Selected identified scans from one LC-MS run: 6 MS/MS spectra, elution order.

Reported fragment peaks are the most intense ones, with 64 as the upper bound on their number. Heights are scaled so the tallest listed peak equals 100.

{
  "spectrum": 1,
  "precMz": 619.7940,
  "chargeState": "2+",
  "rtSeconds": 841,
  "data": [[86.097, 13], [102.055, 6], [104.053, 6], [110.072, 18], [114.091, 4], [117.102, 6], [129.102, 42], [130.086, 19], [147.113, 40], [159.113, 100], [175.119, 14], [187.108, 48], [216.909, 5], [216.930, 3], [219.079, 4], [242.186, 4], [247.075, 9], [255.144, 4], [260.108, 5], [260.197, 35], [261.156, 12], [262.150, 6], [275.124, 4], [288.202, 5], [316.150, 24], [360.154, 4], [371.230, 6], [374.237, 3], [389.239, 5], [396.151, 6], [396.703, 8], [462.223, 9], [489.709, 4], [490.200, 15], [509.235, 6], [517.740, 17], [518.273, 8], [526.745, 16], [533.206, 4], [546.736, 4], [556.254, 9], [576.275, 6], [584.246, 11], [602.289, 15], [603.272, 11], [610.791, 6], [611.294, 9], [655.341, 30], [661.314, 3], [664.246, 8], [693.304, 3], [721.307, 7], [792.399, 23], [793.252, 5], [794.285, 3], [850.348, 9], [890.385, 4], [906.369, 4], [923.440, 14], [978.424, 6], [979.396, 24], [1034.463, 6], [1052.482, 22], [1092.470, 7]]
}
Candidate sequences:
- SVEMHHEELK (prob. 0.99)
Peaks accounted for: y(1) +K at 147.11, y(2) +L at 260.20, y(3) +E at 389.24, y(5) +HE at 655.34, y(6) +H at 792.40, y(6)++ at 396.70, y(7) +M at 923.44, y(7)++ at 462.22, y(8) +E at 1052.48, y(8)++ at 526.75, y(9)++ +V at 576.28, b(2) +SV at 187.11, b(3) +E at 316.15, b(5) +MH at 584.25, b(6) +H at 721.31, b(7) +E at 850.35, b(8) +E at 979.40, b(8)++ at 490.20, b(9) +L at 1092.47, y(1)-H2O at 129.10, y(1)-NH3 at 130.09, y(2)-H2O at 242.19, y(3)-H2O at 371.23, y(8)-H2O at 1034.46, y(8)-H2O++ at 517.74, a(2) at 159.11, a(5) at 556.25, precursor-H2O++ at 610.79, internal HH at 275.12, internal HEE at 396.15, internal HEEL at 509.24, internal HHEE at 533.21, immonium L/I at 86.10, immonium E at 102.06, immonium M at 104.05, immonium H at 110.07, precursor-H2O++ isotope at 611.29

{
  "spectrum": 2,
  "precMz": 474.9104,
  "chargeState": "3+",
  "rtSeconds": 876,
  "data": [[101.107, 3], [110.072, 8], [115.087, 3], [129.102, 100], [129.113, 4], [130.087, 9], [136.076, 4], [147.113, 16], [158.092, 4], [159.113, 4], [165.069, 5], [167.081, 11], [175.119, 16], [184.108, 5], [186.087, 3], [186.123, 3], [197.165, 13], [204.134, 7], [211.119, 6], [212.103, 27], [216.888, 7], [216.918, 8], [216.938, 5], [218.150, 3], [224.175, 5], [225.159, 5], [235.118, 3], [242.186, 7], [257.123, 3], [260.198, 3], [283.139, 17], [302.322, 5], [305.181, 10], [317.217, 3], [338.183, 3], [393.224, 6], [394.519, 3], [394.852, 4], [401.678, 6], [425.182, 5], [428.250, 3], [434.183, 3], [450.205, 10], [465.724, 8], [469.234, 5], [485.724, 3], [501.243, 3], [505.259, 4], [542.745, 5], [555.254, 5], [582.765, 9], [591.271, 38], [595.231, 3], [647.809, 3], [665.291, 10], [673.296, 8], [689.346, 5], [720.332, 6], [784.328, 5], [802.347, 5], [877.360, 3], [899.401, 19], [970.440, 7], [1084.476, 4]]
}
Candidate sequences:
- KLPNAPHC(cam)AETGK (prob. 0.99)
Peaks accounted for: y(1) +K at 147.11, y(2) +G at 204.13, y(3) +T at 305.18, y(5) +AE at 505.26, y(6) +C(cam) at 665.29, y(7) +H at 802.35, y(7)++ at 401.68, y(8) +P at 899.40, y(8)++ at 450.21, y(9) +A at 970.44, y(9)++ at 485.72, y(10) +N at 1084.48, y(10)++ at 542.75, y(11)++ +P at 591.27, y(11)+++ at 394.52, y(12)++ +L at 647.81, b(2) +KL at 242.19, y(1)-H2O at 129.10, y(1)-NH3 at 130.09, y(2)-H2O at 186.12, b(2)-H2O at 224.18, b(2)-NH3 at 225.16, a(1) at 101.11, precursor-NH3+++ at 469.23, internal PNA at 283.14, internal PHC(cam)AE at 595.23, immonium H at 110.07, y(11)+++ isotope at 394.85

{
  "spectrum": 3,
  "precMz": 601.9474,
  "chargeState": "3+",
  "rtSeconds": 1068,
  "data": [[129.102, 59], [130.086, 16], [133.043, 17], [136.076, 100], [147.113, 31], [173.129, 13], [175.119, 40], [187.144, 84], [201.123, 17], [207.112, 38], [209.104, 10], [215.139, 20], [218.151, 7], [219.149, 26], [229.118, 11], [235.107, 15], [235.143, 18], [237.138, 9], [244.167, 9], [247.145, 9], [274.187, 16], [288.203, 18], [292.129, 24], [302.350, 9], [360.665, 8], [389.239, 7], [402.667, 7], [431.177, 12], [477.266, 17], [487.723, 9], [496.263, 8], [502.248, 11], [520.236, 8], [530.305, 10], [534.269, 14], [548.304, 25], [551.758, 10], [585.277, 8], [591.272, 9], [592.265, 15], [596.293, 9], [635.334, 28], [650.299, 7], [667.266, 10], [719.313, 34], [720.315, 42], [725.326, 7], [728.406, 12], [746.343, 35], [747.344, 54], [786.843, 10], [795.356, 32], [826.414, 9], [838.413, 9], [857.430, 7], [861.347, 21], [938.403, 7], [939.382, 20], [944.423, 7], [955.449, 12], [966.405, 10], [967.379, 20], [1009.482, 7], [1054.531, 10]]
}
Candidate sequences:
- TLSNHDGLGNC(cam)SAGSSVK (prob. 0.90)
Peaks accounted for: y(1) +K at 147.11, y(5) at 477.27, y(6) +A at 548.30, y(7) +S at 635.33, y(8) +C(cam) at 795.36, b(2) +TL at 215.14, b(7) at 725.33, b(8) +L at 838.41, b(10) +GN at 1009.48, y(1)-H2O at 129.10, y(1)-NH3 at 130.09, y(16)-NH3++ at 786.84, b(6)-H2O at 650.30, a(2) at 187.14, immonium C(cam) at 133.04

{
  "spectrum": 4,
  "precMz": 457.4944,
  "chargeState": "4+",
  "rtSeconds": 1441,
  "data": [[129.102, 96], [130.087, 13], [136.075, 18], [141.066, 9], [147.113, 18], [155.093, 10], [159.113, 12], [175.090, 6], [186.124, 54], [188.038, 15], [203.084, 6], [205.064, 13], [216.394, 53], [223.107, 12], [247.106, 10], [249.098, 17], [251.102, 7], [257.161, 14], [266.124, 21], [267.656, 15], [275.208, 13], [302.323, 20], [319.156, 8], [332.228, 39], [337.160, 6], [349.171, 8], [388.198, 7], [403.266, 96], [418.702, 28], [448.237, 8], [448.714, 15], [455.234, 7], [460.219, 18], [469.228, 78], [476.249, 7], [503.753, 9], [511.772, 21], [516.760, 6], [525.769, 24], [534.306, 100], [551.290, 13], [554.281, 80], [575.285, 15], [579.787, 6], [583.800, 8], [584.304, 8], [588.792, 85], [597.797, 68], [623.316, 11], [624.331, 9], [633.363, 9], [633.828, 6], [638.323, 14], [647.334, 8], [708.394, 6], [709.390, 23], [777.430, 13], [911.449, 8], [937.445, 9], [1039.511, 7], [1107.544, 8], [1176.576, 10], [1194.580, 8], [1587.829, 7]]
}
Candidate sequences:
- HQALRDDTLGSVMAGKK (prob. 0.99)
Peaks accounted for: y(1) +K at 147.11, y(2) +K at 275.21, y(3) +G at 332.23, y(4) +A at 403.27, y(5) +M at 534.31, y(5)++ at 267.66, y(8) +GSV at 777.43, b(2) +HQ at 266.12, b(3) +A at 337.16, b(7)++ at 418.70, b(8) +T at 937.45, b(8)++ at 469.23, b(9)++ +L at 525.77, b(10) +G at 1107.54, b(10)++ at 554.28, b(11) +S at 1194.58, b(11)++ at 597.80, b(12)++ +V at 647.33, y(1)-H2O at 129.10, y(1)-NH3 at 130.09, b(2)-NH3 at 249.10, b(3)-H2O at 319.16, b(8)-H2O++ at 460.22, b(9)-H2O++ at 516.76, b(11)-H2O at 1176.58, b(11)-H2O++ at 588.79, b(12)-H2O++ at 638.32, internal MA-CO at 175.09, internal GK at 186.12, internal MA at 203.08, internal AGK at 257.16, internal MAGK at 388.20

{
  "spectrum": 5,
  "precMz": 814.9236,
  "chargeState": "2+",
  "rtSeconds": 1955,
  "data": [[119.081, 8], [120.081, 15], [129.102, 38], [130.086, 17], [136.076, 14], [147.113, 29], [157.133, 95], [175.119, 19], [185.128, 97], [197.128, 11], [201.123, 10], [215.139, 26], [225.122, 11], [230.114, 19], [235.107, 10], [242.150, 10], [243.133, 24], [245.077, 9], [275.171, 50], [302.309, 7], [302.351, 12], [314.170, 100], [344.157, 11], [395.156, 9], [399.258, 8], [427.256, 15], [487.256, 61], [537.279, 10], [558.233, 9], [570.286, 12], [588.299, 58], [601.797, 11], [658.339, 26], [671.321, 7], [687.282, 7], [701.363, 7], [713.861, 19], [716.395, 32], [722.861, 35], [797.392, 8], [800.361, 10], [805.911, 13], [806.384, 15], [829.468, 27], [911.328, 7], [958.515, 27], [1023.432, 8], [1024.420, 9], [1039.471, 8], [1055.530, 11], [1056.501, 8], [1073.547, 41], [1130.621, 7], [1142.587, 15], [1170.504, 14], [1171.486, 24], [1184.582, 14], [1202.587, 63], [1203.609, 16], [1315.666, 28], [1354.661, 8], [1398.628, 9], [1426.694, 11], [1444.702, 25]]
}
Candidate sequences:
- AIEIEDELKTPDGAK (prob. 0.99)
Peaks accounted for: y(1) +K at 147.11, y(3) +GA at 275.17, y(5) +PD at 487.26, y(6) +T at 588.30, y(7) +K at 716.40, y(8) +L at 829.47, y(9) +E at 958.52, y(10) +D at 1073.55, y(10)++ at 537.28, y(11) +E at 1202.59, y(11)++ at 601.80, y(12) +I at 1315.67, y(12)++ at 658.34, y(13) +E at 1444.70, y(13)++ at 722.86, b(2) +AI at 185.13, b(3) +E at 314.17, b(4) +I at 427.26, b(6) +ED at 671.32, b(7) +E at 800.36, b(10) +LKT at 1142.59, b(12) +PD at 1354.66, y(1)-H2O at 129.10, y(1)-NH3 at 130.09, y(2)-NH3 at 201.12, y(6)-H2O at 570.29, y(10)-H2O at 1055.53, y(10)-NH3 at 1056.50, y(11)-H2O at 1184.58, y(13)-H2O at 1426.69, y(13)-H2O++ at 713.86, a(2) at 157.13, a(4) at 399.26, precursor-H2O++ at 805.91, internal IE-CO at 215.14, internal IE-H2O at 225.12, internal IE at 243.13, internal ED at 245.08

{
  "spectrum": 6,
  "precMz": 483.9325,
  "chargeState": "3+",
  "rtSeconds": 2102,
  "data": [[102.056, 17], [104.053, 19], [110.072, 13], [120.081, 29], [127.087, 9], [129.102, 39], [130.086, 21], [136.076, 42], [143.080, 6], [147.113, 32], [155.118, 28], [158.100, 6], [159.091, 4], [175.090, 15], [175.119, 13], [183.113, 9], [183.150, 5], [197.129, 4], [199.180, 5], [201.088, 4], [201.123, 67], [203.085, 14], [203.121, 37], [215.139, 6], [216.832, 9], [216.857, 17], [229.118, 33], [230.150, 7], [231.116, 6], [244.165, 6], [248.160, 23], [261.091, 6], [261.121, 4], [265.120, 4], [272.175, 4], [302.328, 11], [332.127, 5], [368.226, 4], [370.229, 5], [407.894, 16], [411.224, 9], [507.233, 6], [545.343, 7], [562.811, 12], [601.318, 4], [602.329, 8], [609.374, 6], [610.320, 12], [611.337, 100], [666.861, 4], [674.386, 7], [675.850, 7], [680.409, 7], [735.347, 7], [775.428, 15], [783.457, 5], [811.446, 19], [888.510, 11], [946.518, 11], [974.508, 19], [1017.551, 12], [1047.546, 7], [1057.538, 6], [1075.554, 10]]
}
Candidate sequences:
- VEPLRLEAMYTK (prob. 0.99)
Peaks accounted for: y(1) +K at 147.11, y(2) +T at 248.16, y(3) +Y at 411.22, y(9)++ at 562.81, y(10)++ +P at 611.34, y(10)+++ at 407.89, b(2) +VE at 229.12, y(1)-H2O at 129.10, y(1)-NH3 at 130.09, y(2)-H2O at 230.15, y(10)-H2O++ at 602.33, a(2) at 201.12, internal AM-CO at 175.09, internal EA at 201.09, internal AM at 203.09, internal YT at 265.12, internal EAM at 332.13, internal PLRLE at 609.37, internal PLRLEA at 680.41, immonium E at 102.06, immonium M at 104.05, immonium Y at 136.08

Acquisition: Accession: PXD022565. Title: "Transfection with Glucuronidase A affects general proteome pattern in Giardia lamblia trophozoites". Sample source (organism): Giardia duodenalis assemblage B. The study tests how stable transfection with a plasmid expressing a foreign gene (E. coli glucuronidase A, GusA, with a puromycin resistance marker) changes the whole proteome of Giardia lamblia WBC6 trophozoites. Untransfected and GusA-transfected trophozoites were compared by label-free shotgun proteomics with three biological replicates each and three repeat injections. Digested with trypsin. Spectra from Q Exactive HF, fragmentation method HCD.